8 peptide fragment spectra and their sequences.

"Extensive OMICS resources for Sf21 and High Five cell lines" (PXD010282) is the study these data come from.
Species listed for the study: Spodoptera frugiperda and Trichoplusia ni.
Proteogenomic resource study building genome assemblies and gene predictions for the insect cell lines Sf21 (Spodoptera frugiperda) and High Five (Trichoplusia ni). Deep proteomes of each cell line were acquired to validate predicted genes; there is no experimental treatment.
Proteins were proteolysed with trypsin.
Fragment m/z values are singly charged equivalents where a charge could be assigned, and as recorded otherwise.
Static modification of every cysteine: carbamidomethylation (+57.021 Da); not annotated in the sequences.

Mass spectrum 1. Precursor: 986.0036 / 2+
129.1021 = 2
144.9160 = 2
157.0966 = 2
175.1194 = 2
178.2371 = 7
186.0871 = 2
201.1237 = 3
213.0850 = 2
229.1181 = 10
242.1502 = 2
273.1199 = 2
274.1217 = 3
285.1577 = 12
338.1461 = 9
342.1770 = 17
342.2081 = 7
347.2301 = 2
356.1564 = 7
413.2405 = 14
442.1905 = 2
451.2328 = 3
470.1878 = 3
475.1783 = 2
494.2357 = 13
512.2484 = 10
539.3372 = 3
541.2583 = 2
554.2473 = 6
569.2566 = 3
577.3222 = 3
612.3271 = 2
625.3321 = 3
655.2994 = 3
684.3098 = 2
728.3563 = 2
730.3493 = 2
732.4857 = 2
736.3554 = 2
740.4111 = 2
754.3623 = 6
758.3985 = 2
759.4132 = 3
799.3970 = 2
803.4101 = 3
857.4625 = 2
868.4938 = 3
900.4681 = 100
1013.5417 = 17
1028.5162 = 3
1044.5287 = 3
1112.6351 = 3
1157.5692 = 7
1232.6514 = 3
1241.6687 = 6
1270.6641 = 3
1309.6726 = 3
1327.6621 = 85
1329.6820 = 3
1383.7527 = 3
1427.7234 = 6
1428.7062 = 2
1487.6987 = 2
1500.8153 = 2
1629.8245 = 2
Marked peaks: 129.1021 y(1)-H2O | 201.1237 a(2) | 229.1181 b(2) | 342.2081 b(3) | 347.2301 y(3) | 413.2405 b(4) | 554.2473 int. PPETE | 577.3222 y(5) | 612.3271 y(11)-H2O++ | 655.2994 int. PPETET | 730.3493 b(7) | 803.4101 y(7) | 900.4681 y(8) | 1013.5417 y(9) | 1112.6351 y(10) | 1241.6687 y(11) | 1427.7234 y(13) | 1629.8245 y(15)
Putative peptide: DLLAMGEEVLPPETETVK (0.99)
Mass error: +0.4 ppm; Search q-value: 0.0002; Protein: DNA repair protein complementing XP-C cells homolog (LOC113508369, A0A7E5X1V4)

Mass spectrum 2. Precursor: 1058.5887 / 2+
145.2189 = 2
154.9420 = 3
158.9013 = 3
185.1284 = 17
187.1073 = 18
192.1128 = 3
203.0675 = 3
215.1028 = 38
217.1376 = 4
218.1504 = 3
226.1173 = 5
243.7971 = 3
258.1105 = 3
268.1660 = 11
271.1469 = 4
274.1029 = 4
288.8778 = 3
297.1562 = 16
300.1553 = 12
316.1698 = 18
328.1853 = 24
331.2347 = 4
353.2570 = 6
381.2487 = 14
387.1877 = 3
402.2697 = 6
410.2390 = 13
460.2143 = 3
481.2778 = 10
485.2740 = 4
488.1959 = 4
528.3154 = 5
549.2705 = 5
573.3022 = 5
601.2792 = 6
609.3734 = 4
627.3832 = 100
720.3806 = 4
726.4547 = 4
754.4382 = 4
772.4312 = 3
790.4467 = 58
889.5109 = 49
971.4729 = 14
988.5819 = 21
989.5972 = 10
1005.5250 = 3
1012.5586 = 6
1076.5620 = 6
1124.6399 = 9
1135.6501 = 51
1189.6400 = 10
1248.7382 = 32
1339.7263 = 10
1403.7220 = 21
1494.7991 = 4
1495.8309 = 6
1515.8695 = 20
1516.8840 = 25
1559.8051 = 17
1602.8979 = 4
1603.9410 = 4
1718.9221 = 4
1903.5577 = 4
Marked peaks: 185.1284 int. IA | 187.1073 a(2) | 203.0675 int. DS | 215.1028 b(2) | 218.1504 y(2) | 226.1173 int. PQ | 268.1660 int. PGL | 274.1029 int. ADS | 297.1562 int. PQA | 300.1553 int. IAD | 328.1853 b(3) | 331.2347 y(3) | 381.2487 int. PGLL | 387.1877 int. IADS | 402.2697 y(4) | 410.2390 int. PQAI | 481.2778 int. PQAIA | 528.3154 int. PGLLF | 601.2792 b(6) | 627.3832 y(6) | 790.4467 y(7) | 889.5109 y(8) | 988.5819 y(9) | 1135.6501 y(10) | 1248.7382 y(11) | 1515.8695 y(14) | 1516.8840 y(14) isotope | 1602.8979 y(15)
Putative peptide: DVIADSPGLLFVVYPQAIAK (0.99)
Mass error: +0.6 ppm; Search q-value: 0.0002

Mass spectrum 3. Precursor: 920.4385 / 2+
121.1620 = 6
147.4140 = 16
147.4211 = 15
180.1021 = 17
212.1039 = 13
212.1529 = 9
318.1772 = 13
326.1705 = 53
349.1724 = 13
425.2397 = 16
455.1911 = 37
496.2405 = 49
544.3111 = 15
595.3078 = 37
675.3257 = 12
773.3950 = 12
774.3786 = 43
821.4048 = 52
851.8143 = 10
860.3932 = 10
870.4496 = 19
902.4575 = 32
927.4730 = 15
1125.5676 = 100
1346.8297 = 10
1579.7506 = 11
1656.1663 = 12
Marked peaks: 318.1772 y(3) | 455.1911 b(4)-NH3 | 773.3950 y(7) | 870.4496 y(8) | 927.4730 y(9) | 1125.5676 y(11)
Putative peptide: IM(+15.99)PNQDPTGPPMQVGNK (0.90)
Mass error: -1.7 ppm; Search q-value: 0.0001; Protein: Calcium-transporting ATPase (LOC113498289, A0A7E5W0D9)

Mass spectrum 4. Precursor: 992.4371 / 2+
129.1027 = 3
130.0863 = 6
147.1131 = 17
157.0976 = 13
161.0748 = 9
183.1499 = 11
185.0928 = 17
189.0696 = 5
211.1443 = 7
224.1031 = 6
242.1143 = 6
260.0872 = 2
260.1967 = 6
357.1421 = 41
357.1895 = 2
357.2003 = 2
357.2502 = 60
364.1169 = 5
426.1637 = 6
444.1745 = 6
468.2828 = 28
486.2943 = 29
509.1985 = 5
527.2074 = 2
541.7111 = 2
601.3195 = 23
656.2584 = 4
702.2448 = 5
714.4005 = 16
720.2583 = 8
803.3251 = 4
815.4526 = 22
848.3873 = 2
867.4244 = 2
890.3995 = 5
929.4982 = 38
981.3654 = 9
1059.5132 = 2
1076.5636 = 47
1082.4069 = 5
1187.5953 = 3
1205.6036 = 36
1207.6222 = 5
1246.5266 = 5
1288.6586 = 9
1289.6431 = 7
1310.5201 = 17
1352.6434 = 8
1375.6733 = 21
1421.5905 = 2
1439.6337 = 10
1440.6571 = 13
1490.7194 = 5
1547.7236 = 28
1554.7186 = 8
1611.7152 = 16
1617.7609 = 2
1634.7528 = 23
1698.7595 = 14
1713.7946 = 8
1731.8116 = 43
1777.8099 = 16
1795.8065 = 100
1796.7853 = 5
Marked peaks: 129.1027 y(1)-H2O | 130.0863 y(1)-NH3 | 147.1131 y(1) | 157.0976 int. PS-CO | 161.0748 a(2) | 183.1499 int. PI-CO | 185.0928 int. PS | 189.0696 b(2) | 211.1443 int. PI | 224.1031 int. PSG-H2O | 242.1143 int. PSG | 260.0872 int. SGD | 260.1967 y(2) | 357.1421 int. PSGD | 357.2502 y(3) | 364.1169 int. SM(+15.99)E | 444.1745 int. PSGDS | 468.2828 y(4)-H2O | 486.2943 y(4) | 601.3195 y(5) | 714.4005 y(6) | 815.4526 y(7) | 929.4982 y(8) | 1076.5636 y(9) | 1187.5953 y(10)-H2O | 1205.6036 y(10) | 1352.6434 y(11) | 1375.6733 y(12)-CH4SO | 1547.7236 y(14)-CH4SO | 1554.7186 y(13) | 1611.7152 y(14) | 1634.7528 y(15)-CH4SO | 1698.7595 y(15) | 1731.8116 y(16)-CH4SO | 1777.8099 y(16)-H2O | 1795.8065 y(16)
Putative peptide: GMPSGDSM(+15.99)EFNTLDEPIK (0.99)
Mass error: -0.3 ppm; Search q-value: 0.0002; Protein: Protein YIPF (LOC113497220, A0A7E5VVV5)

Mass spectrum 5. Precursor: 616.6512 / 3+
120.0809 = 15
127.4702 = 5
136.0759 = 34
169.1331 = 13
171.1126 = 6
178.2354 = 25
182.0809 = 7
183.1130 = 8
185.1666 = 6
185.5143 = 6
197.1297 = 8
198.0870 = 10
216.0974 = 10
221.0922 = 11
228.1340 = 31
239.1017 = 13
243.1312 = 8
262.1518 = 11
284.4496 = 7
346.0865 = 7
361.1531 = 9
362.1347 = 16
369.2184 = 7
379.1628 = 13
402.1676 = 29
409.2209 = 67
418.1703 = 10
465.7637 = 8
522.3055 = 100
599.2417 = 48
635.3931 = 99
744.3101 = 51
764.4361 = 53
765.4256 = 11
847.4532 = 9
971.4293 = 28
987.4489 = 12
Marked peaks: 120.0809 F immonium | 169.1331 int. PV-CO | 197.1297 int. PV | 228.1340 b(2) | 262.1518 y(2) | 346.0865 int. DDD | 409.2209 y(3) | 522.3055 y(4) | 635.3931 y(5) | 764.4361 y(6) | 971.4293 b(9)
Putative peptide: LNPVTTDDDLEIIFSR (0.90)
Mass error: +0.3 ppm; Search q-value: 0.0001

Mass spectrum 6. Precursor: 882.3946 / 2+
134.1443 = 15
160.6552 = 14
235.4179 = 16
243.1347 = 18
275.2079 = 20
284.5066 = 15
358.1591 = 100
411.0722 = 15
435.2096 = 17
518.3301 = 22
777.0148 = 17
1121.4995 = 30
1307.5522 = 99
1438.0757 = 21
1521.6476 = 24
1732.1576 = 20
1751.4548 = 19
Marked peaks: 243.1347 b(2) | 275.2079 y(2) | 358.1591 b(3) | 518.3301 y(4) | 1121.4995 y(9) | 1307.5522 y(11) | 1521.6476 y(13)
Putative peptide: IEDVGEDDEEDKDKK (0.85)
Mass error: +0.1 ppm; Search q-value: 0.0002; Protein: Heat shock protein 83 (LOC113496266, A0A7E5VSK5)

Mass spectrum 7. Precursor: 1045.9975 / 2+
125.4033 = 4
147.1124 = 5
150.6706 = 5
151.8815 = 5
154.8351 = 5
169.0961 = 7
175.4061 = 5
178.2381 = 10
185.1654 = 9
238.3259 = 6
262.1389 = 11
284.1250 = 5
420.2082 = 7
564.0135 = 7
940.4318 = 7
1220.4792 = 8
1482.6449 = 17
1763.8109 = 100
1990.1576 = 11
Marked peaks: 147.1124 y(1) | 169.0961 int. PA | 185.1654 a(2) | 262.1389 y(2) | 284.1250 int. DPA | 420.2082 y(4) | 1482.6449 y(13) | 1763.8109 y(16)
Putative peptide: VIDPALYVSRPDDDDSADK (0.90)
Mass error: +0.0 ppm; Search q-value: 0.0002; Protein: RNA helicase (LOC113497171, A0A7E5VVL7)

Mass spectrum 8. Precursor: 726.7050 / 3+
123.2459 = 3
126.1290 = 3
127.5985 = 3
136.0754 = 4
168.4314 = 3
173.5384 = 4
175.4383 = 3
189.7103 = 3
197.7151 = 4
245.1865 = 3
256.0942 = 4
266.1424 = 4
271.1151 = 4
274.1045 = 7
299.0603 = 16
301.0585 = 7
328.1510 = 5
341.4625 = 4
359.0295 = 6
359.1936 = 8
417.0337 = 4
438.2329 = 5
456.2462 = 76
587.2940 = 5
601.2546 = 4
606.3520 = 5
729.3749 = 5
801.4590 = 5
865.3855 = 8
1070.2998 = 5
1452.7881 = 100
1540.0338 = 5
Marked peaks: 136.0754 Y immonium | 256.0942 b(3)-H2O | 274.1045 b(3) | 359.1936 y(3) | 438.2329 y(4)-H2O | 456.2462 y(4) | 587.2940 y(5) | 729.3749 b(8) | 865.3855 y(7)
Putative peptide: ASDLASAIVTLATVDYMPPDK (0.90)
Mass error: +0.3 ppm; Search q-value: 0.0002; Protein: FAST kinase domain-containing protein 4 (LOC113493386, A0A7E5VFX6)